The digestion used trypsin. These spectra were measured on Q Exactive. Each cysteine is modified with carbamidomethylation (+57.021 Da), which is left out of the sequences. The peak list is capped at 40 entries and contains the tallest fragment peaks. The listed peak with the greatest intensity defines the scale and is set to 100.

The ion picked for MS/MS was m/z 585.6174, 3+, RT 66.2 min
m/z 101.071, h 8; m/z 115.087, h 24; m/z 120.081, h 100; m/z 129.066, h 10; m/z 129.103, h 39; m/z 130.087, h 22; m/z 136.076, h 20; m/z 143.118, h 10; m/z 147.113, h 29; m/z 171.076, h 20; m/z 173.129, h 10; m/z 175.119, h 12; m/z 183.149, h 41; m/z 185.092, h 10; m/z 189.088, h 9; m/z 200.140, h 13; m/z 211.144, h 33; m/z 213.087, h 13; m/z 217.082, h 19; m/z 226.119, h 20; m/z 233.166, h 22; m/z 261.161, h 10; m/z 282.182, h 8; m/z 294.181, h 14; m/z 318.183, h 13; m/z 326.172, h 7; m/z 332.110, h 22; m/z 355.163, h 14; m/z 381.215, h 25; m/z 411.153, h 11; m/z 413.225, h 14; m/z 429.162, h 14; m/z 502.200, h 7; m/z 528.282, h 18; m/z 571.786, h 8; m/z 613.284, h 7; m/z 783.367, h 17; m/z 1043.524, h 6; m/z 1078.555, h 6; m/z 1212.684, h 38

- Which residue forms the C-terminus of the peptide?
  The residue is lysine (K).

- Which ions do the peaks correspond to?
  147.113	y1
294.181	y2
381.215	y3
528.282	y4
571.786	y9^2
217.082	b2
332.110	b3
429.162	b4
613.284	b6
129.103	y1-H2O
130.087	y1-NH3
1078.555	y9-CH4SO
411.153	b4-H2O
189.088	a2
183.149	internal PL-CO
185.092	internal DP-CO
211.144	internal PL
213.087	internal DP
226.119	internal PQ
233.166	internal LF-CO
261.161	internal LF
282.182	internal PLA
326.172	internal DPL
355.163	internal PQE
502.200	internal PQEM(+15.99)
101.071	imm(Q)
120.081	imm(F)

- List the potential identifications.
  #1 TDDPLAPQEM(+15.99)LFSFK [0.99]

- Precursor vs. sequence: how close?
  With a calculated m/z of 585.6150, the error comes to +4.0 ppm.